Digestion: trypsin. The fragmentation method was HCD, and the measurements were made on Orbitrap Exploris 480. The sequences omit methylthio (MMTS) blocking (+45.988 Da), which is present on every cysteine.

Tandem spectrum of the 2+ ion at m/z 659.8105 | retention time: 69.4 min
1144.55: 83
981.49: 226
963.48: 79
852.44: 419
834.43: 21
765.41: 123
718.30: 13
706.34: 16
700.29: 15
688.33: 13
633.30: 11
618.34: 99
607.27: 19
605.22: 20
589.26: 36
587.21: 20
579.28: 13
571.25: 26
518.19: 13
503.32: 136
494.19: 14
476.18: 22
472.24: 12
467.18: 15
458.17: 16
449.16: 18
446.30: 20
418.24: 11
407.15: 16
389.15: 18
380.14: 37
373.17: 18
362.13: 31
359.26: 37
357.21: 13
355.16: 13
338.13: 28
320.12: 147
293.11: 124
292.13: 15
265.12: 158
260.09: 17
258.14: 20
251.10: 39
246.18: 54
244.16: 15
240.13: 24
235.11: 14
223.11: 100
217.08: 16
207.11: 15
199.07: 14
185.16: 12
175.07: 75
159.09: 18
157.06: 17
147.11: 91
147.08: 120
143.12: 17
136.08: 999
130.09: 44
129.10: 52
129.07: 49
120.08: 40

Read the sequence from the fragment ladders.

The precursor sits at m/z 659.8105 with charge 2+, so the neutral mass is 1317.606 Da.

y ladder from the C-terminus, baseline water + proton = 19.018:
y1 147.11: +128.09 = K
y2 246.18: +99.07 = V
y3 359.26: +113.08 = L/I
y4 446.30: +87.04 = S
y5 503.32: +57.02 = G
y6 618.34: +115.02 = perhaps D
y7 765.41: +147.07 = F
y8 852.44: +87.03 = S
y9 981.49: +129.05 = E
y10 1144.55: +163.06 = Y
Taking the last y ion from MH+ leaves 174.06 = perhaps S + S

Here is the b series, read from the N-terminus and starting from a proton (1.007):
b2 175.07: +174.06 = perhaps S + S
b3 338.13: +163.06 = Y
b4 467.18: +129.05 = E

These steps get as far as {174.06}YESF{115.02}GSLVK, leaving the gaps open. Read L as L or I.

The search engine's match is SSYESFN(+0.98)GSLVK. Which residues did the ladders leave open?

The gap of 174.06 is SS, calculated 174.064.
The gap of 115.02 is N(+0.98), calculated 115.027.
Whole peptide: calculated 1317.609 Da, measured 1317.606.

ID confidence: almost certain, 99%
Peaks accounted for:
m/z 120.08: Imm-F
m/z 129.10: y1-H2O
m/z 130.09: y1-NH3
m/z 136.08: Imm-Y
m/z 147.08: a2
m/z 147.11: y1
m/z 157.06: b2-H2O
m/z 175.07: b2
m/z 199.07: int ES-H2O
m/z 207.11: int SF-CO
m/z 217.08: int ES
m/z 223.11: int SY-CO
m/z 235.11: int SF
m/z 240.13: int GSL-H2O
m/z 246.18: y2
m/z 251.10: int SY
m/z 258.14: int GSL
m/z 260.09: int N(+0.98)GS
m/z 265.12: int YE-CO
m/z 293.11: int YE
m/z 320.12: b3-H2O
m/z 338.13: b3
m/z 357.21: int GSLV
m/z 359.26: y3
m/z 362.13: int SYE-H2O
m/z 373.17: int N(+0.98)GSL
m/z 380.14: int SYE
m/z 407.15: int SFN(+0.98)G
m/z 446.30: y4
m/z 449.16: b4-H2O
m/z 467.18: b4
m/z 503.32: y5
m/z 618.34: y6
m/z 765.41: y7
m/z 834.43: y8-H2O
m/z 852.44: y8
m/z 963.48: y9-H2O
m/z 981.49: y9
m/z 1144.55: y10